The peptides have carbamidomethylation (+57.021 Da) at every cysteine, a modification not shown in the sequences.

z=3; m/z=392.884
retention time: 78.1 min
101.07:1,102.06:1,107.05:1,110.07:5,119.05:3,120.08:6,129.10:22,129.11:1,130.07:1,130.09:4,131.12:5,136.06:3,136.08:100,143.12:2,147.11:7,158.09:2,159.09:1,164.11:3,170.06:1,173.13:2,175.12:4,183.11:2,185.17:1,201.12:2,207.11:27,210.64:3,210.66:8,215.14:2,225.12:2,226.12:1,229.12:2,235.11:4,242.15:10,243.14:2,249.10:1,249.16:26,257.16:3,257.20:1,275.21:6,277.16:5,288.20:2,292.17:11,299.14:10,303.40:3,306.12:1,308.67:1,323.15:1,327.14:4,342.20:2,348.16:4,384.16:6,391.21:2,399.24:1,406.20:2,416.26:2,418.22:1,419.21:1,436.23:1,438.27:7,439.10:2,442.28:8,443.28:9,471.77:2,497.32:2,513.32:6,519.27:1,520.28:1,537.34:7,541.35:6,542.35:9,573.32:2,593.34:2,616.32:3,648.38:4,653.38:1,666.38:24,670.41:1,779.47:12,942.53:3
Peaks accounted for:
| m/z | ion |
|---|---|
| 147.11 | y1 +K |
| 275.21 | y2 +K |
| 438.27 | y3 +Y |
| 537.34 | y4 +V |
| 666.38 | y5 +E |
| 779.47 | y6 +I |
| 942.53 | y7 +Y |
| 471.77 | y7²⁺ |
| 235.11 | b2 +AY |
| 129.10 | y1-H2O |
| 130.09 | y1-NH3 |
| 257.20 | y2-H2O |
| 648.38 | y5-H2O |
| 207.11 | a2 |
| 201.12 | int EV-CO |
| 215.14 | int IE-CO |
| 225.12 | int IE-H2O |
| 229.12 | int EV |
| 243.14 | int IE |
| 249.16 | int YI-CO |
| 277.16 | int YI |
| 292.17 | int YK |
| 299.14 | int YY-CO |
| 327.14 | int YY |
| 342.20 | int IEV |
| 406.20 | int YIE |
| 520.28 | int EVYK |
| 102.06 | immonium E |
| 136.08 | immonium Y |
Best match: AYYIEVYKK (prob. 0.99)
Formula: C58H85N11O15; Calculated mass: 1175.6227 Da; Explained intensity: 66%; Residues whose order the peaks leave open: A1-Y2

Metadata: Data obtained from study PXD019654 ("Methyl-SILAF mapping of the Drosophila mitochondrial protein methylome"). Taxonomy: Drosophila melanogaster. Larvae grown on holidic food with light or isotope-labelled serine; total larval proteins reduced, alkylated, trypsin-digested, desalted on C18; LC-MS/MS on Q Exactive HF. For digestion, trypsin was used. The method of fragmentation was HCD.